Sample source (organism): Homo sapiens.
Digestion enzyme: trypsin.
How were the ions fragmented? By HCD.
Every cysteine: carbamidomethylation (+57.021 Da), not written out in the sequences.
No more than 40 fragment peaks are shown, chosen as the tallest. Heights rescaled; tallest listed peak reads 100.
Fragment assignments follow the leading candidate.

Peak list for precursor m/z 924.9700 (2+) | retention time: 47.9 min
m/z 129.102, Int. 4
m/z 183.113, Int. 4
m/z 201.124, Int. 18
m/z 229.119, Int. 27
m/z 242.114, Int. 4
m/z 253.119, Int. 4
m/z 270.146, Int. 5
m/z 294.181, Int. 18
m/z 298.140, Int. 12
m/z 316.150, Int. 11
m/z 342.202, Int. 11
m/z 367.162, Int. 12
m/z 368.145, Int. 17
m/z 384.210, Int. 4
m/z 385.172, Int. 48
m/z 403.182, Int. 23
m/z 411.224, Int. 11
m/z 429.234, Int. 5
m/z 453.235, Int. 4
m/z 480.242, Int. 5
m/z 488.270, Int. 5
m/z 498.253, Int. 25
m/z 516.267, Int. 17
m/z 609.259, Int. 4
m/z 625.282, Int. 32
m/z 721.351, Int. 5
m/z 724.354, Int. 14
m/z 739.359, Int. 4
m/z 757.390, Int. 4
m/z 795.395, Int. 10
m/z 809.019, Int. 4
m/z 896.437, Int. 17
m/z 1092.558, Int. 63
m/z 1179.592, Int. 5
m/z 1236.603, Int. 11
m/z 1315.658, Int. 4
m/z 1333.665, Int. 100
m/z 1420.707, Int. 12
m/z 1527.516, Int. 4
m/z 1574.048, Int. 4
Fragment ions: 294.18 is y2, 625.28 is y5, 724.35 is y6, 795.40 is y7, 896.44 is y8, 498.25 is y9(2+), 1092.56 is y10, 1179.59 is y11, 1236.60 is y12, 1333.67 is y13, 1420.71 is y14, 229.12 is b2, 342.20 is b3, 429.23 is b4, 516.27 is b5, 129.10 is y1-H2O, 1315.66 is y13-H2O, 411.22 is b4-H2O, 739.36 is b8-H2O, 201.12 is a2, 488.27 is a5, 242.11 is int(SPG), 298.14 is int(N[Deamidated]IS-H2O), 316.15 is int(N[Deamidated]IS), 403.18 is int(N[Deamidated]ISS)
Proposed sequence: IN[Deamidated]ISSPGSPVTAVTDDFK
Match confidence: 90%
Mods: deamidation on N2
Formula: C81H129N19O30
Intensity explained: 79%
Cleavages seen: 13 of 17
Protein: Solute carrier family 15 member 1 (SLC15A1, P46059)
Position in protein: 438-455
Species: Homo sapiens
Order not shown by the fragments: I1-N2, T14-D16, F17-K18